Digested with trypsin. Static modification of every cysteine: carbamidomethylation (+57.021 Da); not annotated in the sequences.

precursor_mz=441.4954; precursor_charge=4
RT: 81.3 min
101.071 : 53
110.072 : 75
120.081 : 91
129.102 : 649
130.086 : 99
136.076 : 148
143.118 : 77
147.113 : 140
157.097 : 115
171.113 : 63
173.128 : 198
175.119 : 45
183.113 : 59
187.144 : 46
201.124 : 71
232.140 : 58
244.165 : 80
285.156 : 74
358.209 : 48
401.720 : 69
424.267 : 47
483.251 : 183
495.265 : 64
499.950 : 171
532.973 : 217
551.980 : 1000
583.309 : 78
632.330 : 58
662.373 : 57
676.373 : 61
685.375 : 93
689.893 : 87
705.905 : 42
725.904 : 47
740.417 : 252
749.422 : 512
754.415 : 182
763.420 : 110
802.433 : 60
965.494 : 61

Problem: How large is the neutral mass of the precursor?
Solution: The value is 1761.952 Da, the product of (m/z − 1.00728) and 4.

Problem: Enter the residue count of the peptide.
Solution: Residues: 16.

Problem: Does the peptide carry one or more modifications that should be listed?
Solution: No reportable modification.

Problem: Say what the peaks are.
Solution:
147.113	y1
244.165	y2
358.209	y3
495.265	y4
632.330	y5
802.433	y7
401.720	y7++
965.494	y8
483.251	y8++
583.309	y10++
157.097	b2
285.156	b3
130.086	y1-NH3
129.102	a2
101.071	Imm-Q
110.072	Imm-H
136.076	Imm-Y

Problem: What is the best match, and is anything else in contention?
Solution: GVQVTLSIYGLHHNPK 0.99